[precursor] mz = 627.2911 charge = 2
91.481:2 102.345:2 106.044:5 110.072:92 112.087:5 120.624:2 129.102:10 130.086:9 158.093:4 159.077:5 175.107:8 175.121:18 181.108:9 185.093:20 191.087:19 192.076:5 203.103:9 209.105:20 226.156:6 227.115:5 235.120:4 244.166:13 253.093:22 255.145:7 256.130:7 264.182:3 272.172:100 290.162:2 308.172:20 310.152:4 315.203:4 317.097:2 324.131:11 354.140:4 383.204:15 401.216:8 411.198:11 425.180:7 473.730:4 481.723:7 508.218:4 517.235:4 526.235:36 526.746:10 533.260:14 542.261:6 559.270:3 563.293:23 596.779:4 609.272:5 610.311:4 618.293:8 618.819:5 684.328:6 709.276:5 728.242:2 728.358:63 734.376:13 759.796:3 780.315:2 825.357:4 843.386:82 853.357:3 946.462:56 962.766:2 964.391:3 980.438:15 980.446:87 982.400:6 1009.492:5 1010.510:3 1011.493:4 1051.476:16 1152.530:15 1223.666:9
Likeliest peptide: TTAHDTPEEPR
Assignment confidence: 99%
Theoretical neutral mass: 1252.5684 Da | Matched intensity: 69% | Cleavages seen: 8 of 10 | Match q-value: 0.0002 | Protein's organism: Streptomyces rimosus | Observed mass: 1252.568 Da
Assigned peaks: y2 272.172, immonium H 110.072, y8 980.446, y7 843.386, y6 728.358, b5 526.235, HD internal 253.093, AH internal 209.105, b2-H2O 185.093, y1 175.121, y9 1051.476, y10 1152.530, y3-H2O 383.204, b4 411.198, AHD internal 324.131, b2 203.103, AH-CO internal 181.108, a2 175.107, y3 401.216, precursor-H2O++ 618.293, b3-H2O 256.130, y8-H2O++ 481.723, TAHD internal 425.180, y2-NH3 255.145, b9 982.400, immonium R-NH3 112.087, b6-H2O 609.272, HDT internal 354.140, b5-H2O 508.218, TAH internal 310.152, y9-H2O++ 517.235, y1-NH3 158.093, b8 853.357, b9-H2O 964.391

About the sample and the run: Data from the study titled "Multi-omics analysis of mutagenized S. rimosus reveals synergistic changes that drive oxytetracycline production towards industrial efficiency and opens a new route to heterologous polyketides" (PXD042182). Taxonomy: Streptomyces rimosus subsp. rimosus. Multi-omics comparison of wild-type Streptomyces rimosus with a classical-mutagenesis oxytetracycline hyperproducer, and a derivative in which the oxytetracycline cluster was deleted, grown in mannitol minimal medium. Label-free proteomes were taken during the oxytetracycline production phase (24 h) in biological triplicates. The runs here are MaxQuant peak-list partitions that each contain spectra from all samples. Recorded for this sample: material: cells. The peptides come from proteins digested with trypsin. Spectrometer: Q Exactive HF. These are deconvoluted peaks, so an ion of higher charge, the precursor included, can appear at its 1+ m/z.